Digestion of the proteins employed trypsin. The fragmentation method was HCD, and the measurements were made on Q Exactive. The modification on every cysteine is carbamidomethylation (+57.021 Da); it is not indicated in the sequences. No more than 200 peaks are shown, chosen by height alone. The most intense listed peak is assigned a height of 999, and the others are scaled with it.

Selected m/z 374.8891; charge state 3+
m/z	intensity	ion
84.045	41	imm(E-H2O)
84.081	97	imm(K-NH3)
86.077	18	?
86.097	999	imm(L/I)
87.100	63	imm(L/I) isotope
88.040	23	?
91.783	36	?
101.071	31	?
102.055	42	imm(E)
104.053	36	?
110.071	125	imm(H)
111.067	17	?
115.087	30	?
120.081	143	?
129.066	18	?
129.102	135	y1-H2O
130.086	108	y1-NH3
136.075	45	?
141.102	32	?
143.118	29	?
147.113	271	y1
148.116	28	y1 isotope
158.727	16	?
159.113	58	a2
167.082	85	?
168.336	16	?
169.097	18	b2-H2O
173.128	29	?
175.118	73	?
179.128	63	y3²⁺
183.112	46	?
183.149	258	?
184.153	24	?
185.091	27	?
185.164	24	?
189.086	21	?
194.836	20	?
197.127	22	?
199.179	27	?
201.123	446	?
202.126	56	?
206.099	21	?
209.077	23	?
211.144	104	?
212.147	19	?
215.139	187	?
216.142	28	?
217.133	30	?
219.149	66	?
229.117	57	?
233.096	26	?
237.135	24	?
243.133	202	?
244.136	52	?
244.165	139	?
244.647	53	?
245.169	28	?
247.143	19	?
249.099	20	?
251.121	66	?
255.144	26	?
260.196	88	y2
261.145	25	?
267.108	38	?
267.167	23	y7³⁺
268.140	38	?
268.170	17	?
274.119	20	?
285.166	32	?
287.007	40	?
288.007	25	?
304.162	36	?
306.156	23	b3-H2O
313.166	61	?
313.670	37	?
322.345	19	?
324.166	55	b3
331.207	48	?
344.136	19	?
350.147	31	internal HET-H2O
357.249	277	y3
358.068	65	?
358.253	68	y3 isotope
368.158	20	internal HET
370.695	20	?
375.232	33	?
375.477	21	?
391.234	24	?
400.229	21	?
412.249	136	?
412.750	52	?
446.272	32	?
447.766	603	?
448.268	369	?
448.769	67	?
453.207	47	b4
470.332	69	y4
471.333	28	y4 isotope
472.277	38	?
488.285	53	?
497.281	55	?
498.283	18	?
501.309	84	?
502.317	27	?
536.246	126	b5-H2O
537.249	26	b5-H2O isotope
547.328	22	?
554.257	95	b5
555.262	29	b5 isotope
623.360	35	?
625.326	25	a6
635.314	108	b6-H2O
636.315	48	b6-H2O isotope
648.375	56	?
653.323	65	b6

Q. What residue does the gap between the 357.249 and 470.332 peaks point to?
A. The gap comes to 113.083. The residue that fits is leucine or isoleucine (L/I), residue mass 113.084.

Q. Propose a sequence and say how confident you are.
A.
- SVHETVLPIK | 0.99